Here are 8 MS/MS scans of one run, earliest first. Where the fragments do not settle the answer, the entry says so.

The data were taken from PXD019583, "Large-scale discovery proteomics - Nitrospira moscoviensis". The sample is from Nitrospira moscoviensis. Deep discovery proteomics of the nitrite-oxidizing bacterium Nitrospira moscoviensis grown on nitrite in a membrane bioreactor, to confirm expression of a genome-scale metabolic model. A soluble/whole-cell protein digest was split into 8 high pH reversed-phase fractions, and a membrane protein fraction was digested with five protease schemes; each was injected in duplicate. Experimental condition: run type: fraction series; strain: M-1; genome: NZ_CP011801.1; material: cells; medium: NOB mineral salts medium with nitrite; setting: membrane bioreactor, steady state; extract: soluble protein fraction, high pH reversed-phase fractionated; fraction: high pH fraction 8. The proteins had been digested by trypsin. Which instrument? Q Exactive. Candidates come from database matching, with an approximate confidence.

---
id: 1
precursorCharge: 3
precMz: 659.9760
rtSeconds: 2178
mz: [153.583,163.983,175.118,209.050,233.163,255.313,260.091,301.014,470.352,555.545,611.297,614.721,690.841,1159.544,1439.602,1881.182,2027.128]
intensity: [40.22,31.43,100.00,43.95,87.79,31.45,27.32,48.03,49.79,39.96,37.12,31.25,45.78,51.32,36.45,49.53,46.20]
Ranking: unassigned

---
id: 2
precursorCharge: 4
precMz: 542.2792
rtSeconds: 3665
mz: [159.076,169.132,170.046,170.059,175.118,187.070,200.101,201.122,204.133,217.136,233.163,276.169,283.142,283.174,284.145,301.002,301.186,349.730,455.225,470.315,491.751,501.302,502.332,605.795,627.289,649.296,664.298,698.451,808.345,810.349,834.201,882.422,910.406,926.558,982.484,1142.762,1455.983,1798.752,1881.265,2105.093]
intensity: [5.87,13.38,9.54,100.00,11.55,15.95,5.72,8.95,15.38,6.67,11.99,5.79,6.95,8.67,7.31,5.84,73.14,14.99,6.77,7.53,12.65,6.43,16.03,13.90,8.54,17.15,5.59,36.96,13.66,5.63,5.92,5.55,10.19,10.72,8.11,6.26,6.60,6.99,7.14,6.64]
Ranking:
1) GSFKGESDFGEVDLPVGGLKK	toss-up, 60%
Annotation:
502.332,y5+
698.451,y7+
349.730,y7++
926.558,y9+
808.345,b8+

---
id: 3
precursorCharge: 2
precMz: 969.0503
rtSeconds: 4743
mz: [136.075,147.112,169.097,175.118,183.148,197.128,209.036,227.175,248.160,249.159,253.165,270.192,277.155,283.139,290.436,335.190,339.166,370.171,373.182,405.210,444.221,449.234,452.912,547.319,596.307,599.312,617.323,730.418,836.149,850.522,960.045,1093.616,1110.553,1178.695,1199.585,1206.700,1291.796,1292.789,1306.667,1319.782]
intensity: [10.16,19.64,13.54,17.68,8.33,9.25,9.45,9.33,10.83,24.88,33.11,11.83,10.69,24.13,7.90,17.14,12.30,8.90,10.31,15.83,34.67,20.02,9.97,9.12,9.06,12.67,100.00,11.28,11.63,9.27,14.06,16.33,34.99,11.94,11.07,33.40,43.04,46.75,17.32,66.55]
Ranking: unknown

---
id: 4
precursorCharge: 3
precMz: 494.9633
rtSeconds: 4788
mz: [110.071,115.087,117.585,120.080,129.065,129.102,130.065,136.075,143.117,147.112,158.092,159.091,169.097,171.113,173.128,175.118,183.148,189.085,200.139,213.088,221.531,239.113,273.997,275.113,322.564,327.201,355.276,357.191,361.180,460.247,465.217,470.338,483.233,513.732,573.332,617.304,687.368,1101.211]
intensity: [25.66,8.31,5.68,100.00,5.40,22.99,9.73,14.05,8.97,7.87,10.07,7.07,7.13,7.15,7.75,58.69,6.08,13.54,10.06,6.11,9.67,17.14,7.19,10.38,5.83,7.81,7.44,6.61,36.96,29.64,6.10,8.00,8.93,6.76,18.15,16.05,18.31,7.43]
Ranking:
1) VKWIGLVNLVADR	very likely, 90%
Mods: none | Intensity explained: 34%
Annotation:
175.118,y1+
361.180,y3+
460.247,y4+
573.332,y5+
687.368,y6+
158.092,y1-NH3+
327.201,int(LVN)
357.191,int(WIG)
159.091,W immonium

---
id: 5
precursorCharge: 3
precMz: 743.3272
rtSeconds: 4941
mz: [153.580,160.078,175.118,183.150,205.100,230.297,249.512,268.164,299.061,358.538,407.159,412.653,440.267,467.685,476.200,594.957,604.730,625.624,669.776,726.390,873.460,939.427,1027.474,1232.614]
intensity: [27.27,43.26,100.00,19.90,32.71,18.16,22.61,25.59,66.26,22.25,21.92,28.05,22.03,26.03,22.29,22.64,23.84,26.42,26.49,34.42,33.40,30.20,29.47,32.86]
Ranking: none found

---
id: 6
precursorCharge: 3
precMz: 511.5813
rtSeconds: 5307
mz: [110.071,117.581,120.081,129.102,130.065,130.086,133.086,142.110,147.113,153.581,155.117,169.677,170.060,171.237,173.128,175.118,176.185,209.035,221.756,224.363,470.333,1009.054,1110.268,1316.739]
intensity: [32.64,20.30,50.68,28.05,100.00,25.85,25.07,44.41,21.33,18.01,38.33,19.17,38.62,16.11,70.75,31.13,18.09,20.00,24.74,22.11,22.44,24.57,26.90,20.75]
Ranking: no reliable match

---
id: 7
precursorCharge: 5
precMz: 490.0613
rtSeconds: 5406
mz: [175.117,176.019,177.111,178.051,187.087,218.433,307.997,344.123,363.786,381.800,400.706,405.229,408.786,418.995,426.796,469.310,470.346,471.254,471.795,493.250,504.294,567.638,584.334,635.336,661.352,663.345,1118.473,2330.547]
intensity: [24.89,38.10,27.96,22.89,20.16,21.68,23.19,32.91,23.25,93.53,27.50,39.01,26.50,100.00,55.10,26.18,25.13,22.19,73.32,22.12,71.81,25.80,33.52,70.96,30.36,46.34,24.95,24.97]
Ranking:
1) DKVGALYDLLRPFASHGLNMTK	toss-up, 60%
Annotation:
663.345,y6+
400.706,y7++
471.254,b5+
584.334,b6+

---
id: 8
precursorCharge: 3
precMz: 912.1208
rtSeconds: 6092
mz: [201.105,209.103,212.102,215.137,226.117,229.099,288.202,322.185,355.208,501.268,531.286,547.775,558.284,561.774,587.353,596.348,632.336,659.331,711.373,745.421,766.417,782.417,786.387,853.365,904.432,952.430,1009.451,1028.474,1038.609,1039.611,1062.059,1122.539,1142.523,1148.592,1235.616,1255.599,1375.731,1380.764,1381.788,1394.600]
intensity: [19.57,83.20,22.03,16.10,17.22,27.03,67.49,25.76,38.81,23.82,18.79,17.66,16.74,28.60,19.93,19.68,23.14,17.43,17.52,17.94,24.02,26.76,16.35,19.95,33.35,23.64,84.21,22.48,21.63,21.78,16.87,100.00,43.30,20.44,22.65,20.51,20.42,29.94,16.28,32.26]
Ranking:
1) IATDAHDEVGLLAATLNDMADQLHAK selected as M+1	very likely, 90%
Mods: none | Intensity explained: 51%
Annotation:
355.208,y3+
596.348,y5+
711.373,y6+
782.417,y7+
1028.474,y9+
1142.523,y10+
1255.599,y11+
853.365,b8+
952.430,b9+
1009.451,b10+
1122.539,b11+
561.774,b11++
1235.616,b12+
209.103,int(AH)
215.137,int(TL)
322.185,int(LHA)